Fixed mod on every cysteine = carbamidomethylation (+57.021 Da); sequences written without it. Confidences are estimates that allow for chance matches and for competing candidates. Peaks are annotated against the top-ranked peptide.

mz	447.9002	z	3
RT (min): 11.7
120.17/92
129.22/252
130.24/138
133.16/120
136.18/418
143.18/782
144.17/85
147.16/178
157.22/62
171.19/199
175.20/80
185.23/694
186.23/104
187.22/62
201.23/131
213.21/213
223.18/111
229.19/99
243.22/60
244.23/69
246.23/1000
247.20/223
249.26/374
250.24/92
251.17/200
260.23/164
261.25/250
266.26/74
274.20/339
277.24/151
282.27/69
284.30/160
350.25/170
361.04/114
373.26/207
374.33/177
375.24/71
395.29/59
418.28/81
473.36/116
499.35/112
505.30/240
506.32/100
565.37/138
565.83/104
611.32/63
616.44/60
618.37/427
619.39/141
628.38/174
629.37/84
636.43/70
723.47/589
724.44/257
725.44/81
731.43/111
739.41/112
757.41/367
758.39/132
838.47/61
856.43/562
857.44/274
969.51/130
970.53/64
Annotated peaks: y(1) +K (147.16) | y(2) +H (284.30) | y(4) +SQ (499.35) | y(5) +E (628.38) | y(6) +E (757.41) | y(7) +V (856.43) | y(8) +I (969.51) | y(9)^2 +C (565.37) | b(2) +LV (213.21) | b(3) +C (373.26) | y(2)-H2O (266.26) | y(3)-NH3 (395.29) | y(5)-NH3 (611.32) | y(6)-H2O (739.41) | y(7)-H2O (838.47) | a(2) (185.23) | y(5) isotope (629.37) | y(6) isotope (758.39) | y(7) isotope (857.44) | y(8) isotope (970.53)
Likeliest peptide: LVCIVEESQHK
Probability correct: 0.99
Mods: only the fixed ones; Formula: C57H96N16O19S; Calculated monoisotopic mass: 1340.6758 Da; Precursor error: +2.2 ppm; Species: Nitrosopumilus maritimus; Precursor neutral mass: 1340.679 Da

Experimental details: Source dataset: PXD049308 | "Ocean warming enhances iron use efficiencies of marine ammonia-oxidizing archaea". The biological source of the sample is Nitrosopumilus maritimus SCM1. Conditions of this sample: strain: SCM1; material: whole cells; medium: trace metal clean medium with 1 mM ammonia. Peptides were produced with trypsin as the protease. The instrument in this experiment was Orbitrap Fusion. The fragment scans are low resolution (about ±0.5 m/z).